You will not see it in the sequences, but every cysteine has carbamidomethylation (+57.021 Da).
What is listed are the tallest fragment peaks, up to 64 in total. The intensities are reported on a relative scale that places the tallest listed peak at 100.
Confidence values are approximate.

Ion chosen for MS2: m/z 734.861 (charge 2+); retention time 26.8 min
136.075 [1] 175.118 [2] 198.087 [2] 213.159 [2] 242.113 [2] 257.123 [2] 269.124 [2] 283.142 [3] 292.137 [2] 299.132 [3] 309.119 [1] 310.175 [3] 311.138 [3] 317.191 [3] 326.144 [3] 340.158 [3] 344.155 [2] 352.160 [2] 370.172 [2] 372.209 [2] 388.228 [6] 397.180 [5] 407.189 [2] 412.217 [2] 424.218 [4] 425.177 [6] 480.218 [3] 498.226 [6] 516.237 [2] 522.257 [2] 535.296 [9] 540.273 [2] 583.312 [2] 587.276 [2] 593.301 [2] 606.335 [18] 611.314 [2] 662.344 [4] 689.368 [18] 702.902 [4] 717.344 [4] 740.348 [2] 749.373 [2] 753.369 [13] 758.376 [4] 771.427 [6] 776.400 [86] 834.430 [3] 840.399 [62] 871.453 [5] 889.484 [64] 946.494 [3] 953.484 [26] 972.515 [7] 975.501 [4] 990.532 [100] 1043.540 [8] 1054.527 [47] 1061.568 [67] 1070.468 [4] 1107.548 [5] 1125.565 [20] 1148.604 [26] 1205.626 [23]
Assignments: 175.118 = y1+, 317.191 = y3+, 388.228 = y4+, 535.296 = y5+, 606.335 = y6+, 753.369 = y7+, 840.399 = y8+, 953.484 = y9+, 1054.527 = y10+, 1125.565 = y11+, 257.123 = b4+, 344.155 = b5+, 516.237 = b7+, 689.368 = y7-CH4SO+, 776.400 = y8-CH4SO+, 889.484 = y9-CH4SO+, 990.532 = y10-CH4SO+, 1061.568 = y11-CH4SO+, 1107.548 = y11-H2O+, 1148.604 = y12-CH4SO+, 1205.626 = y13-CH4SO+, 326.144 = b5-H2O+, 397.180 = b6-H2O+, 498.226 = b7-H2O+, 611.314 = b8-H2O+
First choice: AGAGSATLSM(+15.99)AFAAAR (99%)
Molecular formula: C61H101N19O21S
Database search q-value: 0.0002
Measured neutral mass: 1467.707 Da
Order not shown by the fragments: A1-G4

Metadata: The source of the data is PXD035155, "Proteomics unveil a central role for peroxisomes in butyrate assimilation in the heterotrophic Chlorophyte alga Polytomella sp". Source organism: Polytomella sp. SAG 198.80. Sample conditions: strain: SAG 198.80; material: cells; medium: HBP medium with butyrate (1 gC/L); time: exponential growth phase. Enzymatic digestion was performed using trypsin. Instrument | Q Exactive HF.